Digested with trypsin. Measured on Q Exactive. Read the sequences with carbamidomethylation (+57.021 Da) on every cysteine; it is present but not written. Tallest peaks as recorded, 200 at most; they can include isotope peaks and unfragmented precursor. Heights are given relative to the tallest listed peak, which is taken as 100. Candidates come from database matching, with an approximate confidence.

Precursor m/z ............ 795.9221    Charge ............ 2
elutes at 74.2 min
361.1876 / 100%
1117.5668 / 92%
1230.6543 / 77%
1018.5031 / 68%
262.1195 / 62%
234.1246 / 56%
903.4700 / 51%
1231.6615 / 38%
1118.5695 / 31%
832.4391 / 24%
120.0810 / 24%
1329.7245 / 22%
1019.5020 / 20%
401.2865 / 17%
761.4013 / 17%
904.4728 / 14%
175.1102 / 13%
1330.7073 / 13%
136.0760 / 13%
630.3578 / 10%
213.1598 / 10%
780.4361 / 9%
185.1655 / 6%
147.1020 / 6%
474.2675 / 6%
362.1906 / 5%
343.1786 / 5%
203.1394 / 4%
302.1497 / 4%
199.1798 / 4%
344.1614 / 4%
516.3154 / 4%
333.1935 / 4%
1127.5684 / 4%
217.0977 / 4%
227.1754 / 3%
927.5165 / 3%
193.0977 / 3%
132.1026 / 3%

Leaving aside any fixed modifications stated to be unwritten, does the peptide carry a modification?
No, nothing to report.

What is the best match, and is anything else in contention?
1) NFVIVDAAMNDLIR (prob. 0.99)

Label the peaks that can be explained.
361.1876: b3, 1117.5668: y10, 1230.6543: y11, 1018.5031: y9, 262.1195: b2, 234.1246: a2, 903.4700: y8, 1231.6615: y11 M+1, 1118.5695: y10 M+1, 832.4391: y7, 120.0810: imm. F, 1329.7245: y12, 1019.5020: y9 M+1, 401.2865: y3, 761.4013: y6, 904.4728: y8 M+1, 630.3578: y5, 213.1598: int. VI, 185.1655: int. VI-CO, 474.2675: b4, 362.1906: b3 M+1, 343.1786: b3-H2O, 199.1798: int. LI-CO, 344.1614: b3-NH3, 516.3154: y4, 333.1935: a3, 227.1754: int. LI

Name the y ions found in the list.
y3, y4, y5, y6, y7, y8, y9, y10, y11 and y12.

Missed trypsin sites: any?
There are none.